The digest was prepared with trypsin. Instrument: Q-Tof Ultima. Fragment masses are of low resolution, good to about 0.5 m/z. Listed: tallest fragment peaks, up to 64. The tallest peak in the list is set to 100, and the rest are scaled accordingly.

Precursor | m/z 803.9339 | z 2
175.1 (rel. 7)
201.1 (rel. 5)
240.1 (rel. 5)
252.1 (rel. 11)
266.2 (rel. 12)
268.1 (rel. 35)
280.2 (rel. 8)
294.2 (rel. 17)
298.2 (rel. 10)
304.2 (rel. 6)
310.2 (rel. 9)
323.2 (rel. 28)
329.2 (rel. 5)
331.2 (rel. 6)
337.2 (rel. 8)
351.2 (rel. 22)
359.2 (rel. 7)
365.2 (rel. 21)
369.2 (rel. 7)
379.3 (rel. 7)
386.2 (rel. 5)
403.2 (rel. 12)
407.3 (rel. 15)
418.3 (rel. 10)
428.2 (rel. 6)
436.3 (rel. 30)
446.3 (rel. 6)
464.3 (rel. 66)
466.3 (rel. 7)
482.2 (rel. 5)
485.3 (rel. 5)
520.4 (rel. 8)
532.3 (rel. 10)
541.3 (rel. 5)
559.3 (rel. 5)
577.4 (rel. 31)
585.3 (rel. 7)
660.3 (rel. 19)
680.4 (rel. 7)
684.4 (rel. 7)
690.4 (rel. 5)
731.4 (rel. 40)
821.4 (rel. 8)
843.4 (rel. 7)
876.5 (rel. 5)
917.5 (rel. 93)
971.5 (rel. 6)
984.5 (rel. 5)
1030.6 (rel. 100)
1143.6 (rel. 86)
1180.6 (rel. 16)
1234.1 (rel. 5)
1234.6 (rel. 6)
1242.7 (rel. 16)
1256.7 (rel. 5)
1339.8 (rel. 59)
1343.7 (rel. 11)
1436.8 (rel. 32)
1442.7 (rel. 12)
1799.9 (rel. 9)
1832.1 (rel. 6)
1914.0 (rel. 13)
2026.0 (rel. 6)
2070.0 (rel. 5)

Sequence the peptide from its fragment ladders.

Neutral precursor mass: 1605.853 Da, from m/z 803.9339 at charge 2+.

y ladder as read from the C-terminus, with water plus a proton (19.018) as the base:
y1 175.1: +156.1 = R
y2 304.2: +129.1 = E
y3 403.2: +99.0 = V
y4 532.3: +129.1 = E
y5 660.3: +128.0 = K/Q
y6 731.4: +71.1 = A
y7 917.5: +186.1 = W
y8 1030.6: +113.1 = L/I
y9 1143.6: +113.0 = L/I
y10 1242.7: +99.1 = V
y11 1339.8: +97.1 = P
y12 1436.8: +97.0 = P
Difference between MH+ and the last y ion: 170.1 = possibly A + V, or G + L/I (order not shown)

With a proton (1.007) as the starting point, the b ladder from the N-terminus reads:
b? 268.1: +267.1 = residues not identified by this step
b? 365.2: +97.1 = P
b? 464.3: +99.1 = V
b? 577.4: +113.1 = L/I
b? 690.4: +113.0 = L/I
b? 876.5: +186.1 = W

So far the sequence reads <170.1>PPVLLWA(K/Q)EVER, with masses in place of the unread parts. Any L could be I.

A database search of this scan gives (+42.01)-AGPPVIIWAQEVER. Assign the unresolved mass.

(+42.01)-AG accounts for the 170.1 gap (calc. 170.069).
Peptide mass: 1605.851 Da (calculated).

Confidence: confident, 99%
Annotated peaks:
y1 175.1
a3 240.1
b3 268.1
y2 304.2
a4 337.2
b4 365.2
y3-NH3 386.2
y3 403.2
a5 436.3
b5-H2O 446.3
b5 464.3
y4 532.3
b6-H2O 559.3
b6 577.4
y5 660.3
b7 690.4
y6 731.4
b8 876.5
y7 917.5
y8 1030.6
y9 1143.6
y10 1242.7
y11 1339.8
y12 1436.8